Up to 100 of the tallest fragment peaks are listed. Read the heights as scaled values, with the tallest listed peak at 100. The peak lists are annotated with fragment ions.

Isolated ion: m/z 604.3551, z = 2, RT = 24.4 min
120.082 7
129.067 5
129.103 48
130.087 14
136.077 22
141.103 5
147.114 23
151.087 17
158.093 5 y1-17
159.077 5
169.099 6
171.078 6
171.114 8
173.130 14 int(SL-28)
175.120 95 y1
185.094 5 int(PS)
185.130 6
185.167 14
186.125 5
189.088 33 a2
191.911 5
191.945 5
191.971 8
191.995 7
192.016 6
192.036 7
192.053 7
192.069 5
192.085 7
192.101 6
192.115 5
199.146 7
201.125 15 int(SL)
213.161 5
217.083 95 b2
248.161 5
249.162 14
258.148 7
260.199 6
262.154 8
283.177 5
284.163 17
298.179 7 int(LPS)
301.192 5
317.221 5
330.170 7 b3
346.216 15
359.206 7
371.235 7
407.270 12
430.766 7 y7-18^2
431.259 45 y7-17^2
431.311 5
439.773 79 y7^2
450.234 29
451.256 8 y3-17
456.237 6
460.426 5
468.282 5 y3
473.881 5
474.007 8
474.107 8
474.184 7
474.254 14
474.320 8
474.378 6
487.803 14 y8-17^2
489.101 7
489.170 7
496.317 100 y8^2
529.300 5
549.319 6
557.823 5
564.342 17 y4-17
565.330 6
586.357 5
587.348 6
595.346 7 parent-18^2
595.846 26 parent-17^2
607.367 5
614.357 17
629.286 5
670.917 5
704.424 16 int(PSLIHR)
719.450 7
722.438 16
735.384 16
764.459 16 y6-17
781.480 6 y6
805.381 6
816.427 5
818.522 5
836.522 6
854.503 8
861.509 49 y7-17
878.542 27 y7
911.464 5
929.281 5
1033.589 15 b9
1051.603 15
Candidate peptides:
1. SELPSLIHRR [95%]
Calculated monoisotopic mass: 1206.6833 Da; Mass error: +10.2 ppm; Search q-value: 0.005; Organism: Homo sapiens; Measured neutral mass: 1206.696 Da

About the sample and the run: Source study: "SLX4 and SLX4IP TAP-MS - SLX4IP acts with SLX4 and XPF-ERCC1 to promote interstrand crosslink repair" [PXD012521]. The biological material was derived from Homo sapiens. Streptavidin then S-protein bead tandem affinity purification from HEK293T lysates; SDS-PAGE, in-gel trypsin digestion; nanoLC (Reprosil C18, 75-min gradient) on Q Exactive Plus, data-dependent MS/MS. Sample details: strain: HEK293T; material: cells; treatment: mitomycin C; dose: 100 ng/ml; time: 24 h; extract: tandem affinity purification (streptavidin and S-protein beads). Digestion: trypsin. Precursor fragmentation: HCD.